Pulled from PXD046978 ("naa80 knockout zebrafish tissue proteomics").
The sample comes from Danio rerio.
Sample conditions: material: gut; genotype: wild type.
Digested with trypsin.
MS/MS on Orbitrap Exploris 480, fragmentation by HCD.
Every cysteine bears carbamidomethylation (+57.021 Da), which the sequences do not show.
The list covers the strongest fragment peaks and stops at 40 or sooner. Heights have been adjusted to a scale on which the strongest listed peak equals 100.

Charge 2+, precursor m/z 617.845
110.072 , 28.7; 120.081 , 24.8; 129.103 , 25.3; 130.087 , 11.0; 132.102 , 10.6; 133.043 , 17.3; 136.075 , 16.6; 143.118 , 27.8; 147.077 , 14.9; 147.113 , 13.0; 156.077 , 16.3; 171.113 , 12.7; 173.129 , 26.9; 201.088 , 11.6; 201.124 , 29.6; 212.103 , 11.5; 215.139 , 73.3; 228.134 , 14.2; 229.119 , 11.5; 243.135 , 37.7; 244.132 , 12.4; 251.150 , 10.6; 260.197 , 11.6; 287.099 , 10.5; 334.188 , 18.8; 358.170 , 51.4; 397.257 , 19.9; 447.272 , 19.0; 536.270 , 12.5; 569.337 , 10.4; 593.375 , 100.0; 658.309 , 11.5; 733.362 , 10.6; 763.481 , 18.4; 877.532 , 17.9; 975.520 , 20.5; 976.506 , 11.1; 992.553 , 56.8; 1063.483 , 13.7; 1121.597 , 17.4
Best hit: LEDNGLPVHIK (99%)
PTMs: none
Monoisotopic mass: 1233.6717 Da
Bonds covered: 8 of 10
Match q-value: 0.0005
Protein: Cytochrome c oxidase subunit 7A1, mitochondrial (cox7a1, Q08CE7)
Protein positions: 34-44
Organism: Danio rerio
Residues whose order the peaks leave open: G5-L6, P7-V8
Annotation:
110.072 , 28.7 [immonium H]; 120.081 , 24.8 [none]; 129.103 , 25.3 [y1-H2O]; 130.087 , 11.0 [y1-NH3]; 132.102 , 10.6 [none]; 133.043 , 17.3 [none]; 136.075 , 16.6 [none]; 143.118 , 27.8 [GL-CO internal]; 147.077 , 14.9 [none]; 147.113 , 13.0 [y1]; 156.077 , 16.3 [none]; 171.113 , 12.7 [GL internal]; 173.129 , 26.9 [none]; 201.088 , 11.6 [none]; 201.124 , 29.6 [none]; 212.103 , 11.5 [none]; 215.139 , 73.3 [a2]; 228.134 , 14.2 [none]; 229.119 , 11.5 [none]; 243.135 , 37.7 [b2]; 244.132 , 12.4 [none]; 251.150 , 10.6 [HI internal]; 260.197 , 11.6 [y2]; 287.099 , 10.5 [DNG internal]; 334.188 , 18.8 [PVH internal]; 358.170 , 51.4 [none]; 397.257 , 19.9 [y3]; 447.272 , 19.0 [LPVH internal]; 536.270 , 12.5 [none]; 569.337 , 10.4 [none]; 593.375 , 100.0 [y5]; 658.309 , 11.5 [none]; 733.362 , 10.6 [none]; 763.481 , 18.4 [y7]; 877.532 , 17.9 [y8]; 975.520 , 20.5 [y9-NH3]; 976.506 , 11.1 [none]; 992.553 , 56.8 [y9]; 1063.483 , 13.7 [none]; 1121.597 , 17.4 [y10]